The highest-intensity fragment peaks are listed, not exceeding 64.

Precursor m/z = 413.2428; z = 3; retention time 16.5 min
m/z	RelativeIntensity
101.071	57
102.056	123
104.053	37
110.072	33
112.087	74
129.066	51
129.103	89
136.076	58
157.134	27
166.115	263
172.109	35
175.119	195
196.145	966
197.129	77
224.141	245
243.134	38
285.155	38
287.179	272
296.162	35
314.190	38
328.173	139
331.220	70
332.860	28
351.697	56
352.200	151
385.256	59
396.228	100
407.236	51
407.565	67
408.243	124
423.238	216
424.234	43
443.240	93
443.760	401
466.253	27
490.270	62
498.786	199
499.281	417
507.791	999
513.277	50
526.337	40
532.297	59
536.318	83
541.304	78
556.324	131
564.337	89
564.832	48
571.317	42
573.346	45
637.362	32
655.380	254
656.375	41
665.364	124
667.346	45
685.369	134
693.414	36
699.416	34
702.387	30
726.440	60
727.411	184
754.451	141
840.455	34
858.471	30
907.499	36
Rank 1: none found
Observed mass: 1236.707 Da

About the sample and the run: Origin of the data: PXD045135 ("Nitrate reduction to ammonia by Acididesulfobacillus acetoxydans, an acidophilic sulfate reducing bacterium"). Organism: Acididesulfobacillus acetoxydans. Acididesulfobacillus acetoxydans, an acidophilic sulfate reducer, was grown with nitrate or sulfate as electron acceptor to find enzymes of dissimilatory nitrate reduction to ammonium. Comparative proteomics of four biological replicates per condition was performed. Conditions of this sample: strain: DSM 29876; material: cells; medium: anoxic basal medium with glycerol and yeast extract; time: mid-exponential phase; treatment: sulfate as electron acceptor (20 mM sulfate). Enzymatic digestion was performed using trypsin. How were the spectra acquired? On Orbitrap Exploris 480, using HCD.